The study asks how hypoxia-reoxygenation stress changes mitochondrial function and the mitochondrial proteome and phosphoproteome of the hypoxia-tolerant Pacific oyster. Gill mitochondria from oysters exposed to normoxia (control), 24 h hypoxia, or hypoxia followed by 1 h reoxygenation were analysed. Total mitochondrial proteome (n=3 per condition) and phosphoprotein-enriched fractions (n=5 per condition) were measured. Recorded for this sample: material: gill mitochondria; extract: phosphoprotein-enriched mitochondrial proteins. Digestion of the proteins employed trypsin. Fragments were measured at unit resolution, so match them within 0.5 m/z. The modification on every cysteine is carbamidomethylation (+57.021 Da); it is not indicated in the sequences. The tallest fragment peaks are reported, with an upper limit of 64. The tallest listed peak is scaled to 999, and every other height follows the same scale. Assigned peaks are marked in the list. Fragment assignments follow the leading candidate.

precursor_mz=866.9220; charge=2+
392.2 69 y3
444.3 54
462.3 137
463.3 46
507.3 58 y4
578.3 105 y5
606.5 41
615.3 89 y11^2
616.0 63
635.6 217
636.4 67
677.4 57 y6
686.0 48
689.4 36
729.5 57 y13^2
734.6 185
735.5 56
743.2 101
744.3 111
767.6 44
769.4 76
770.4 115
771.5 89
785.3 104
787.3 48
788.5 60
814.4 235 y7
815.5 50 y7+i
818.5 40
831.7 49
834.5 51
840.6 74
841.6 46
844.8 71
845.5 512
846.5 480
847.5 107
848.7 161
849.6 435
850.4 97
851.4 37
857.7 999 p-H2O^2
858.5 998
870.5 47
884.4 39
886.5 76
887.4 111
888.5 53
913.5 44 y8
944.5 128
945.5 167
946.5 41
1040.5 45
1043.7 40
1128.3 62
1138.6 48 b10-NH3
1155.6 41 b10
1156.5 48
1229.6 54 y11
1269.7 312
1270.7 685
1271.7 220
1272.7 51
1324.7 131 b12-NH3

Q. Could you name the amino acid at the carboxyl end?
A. Lysine, i.e. K.

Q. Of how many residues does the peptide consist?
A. Residue count: 15.

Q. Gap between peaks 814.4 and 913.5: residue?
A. The interval measures 99.1 and matches valine (V), residue mass 99.1.

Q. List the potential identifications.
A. QFLDTNTVHVADNMK
Conf.: confident

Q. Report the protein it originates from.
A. Small ribosomal subunit protein mS40 (A0A8W8KU82), residues 137 to 151.